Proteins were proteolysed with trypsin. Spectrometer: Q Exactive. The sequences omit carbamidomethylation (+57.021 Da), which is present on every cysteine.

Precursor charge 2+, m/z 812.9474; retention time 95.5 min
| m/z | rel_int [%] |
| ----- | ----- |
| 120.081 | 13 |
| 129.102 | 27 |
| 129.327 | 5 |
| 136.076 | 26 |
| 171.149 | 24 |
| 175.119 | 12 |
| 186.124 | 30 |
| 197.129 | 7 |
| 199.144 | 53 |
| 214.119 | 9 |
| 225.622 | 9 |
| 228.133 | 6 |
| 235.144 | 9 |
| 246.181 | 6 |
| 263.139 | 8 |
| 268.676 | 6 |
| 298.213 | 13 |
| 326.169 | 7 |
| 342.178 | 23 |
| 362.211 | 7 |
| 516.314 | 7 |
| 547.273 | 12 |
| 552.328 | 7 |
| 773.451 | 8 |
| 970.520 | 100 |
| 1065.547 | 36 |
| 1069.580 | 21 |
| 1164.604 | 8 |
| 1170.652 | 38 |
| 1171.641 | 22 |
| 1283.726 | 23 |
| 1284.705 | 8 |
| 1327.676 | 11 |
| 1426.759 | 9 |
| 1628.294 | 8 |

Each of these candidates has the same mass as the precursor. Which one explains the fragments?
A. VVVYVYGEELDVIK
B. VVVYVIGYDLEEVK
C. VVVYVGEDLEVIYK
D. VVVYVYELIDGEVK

VVVYVYELIDGEVK, candidate D.

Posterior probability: 0.99
Identified fragments: y1-H2O+ (129.10), immonium Y (136.08), a2+ (171.15), b2+ (199.14), y2+ (246.18), b3+ (298.21), int(VVY) (362.21), y5+ (547.27), y7+ (773.45), y9+ (1065.55), y10+ (1164.60), y11+ (1327.68), y12+ (1426.76)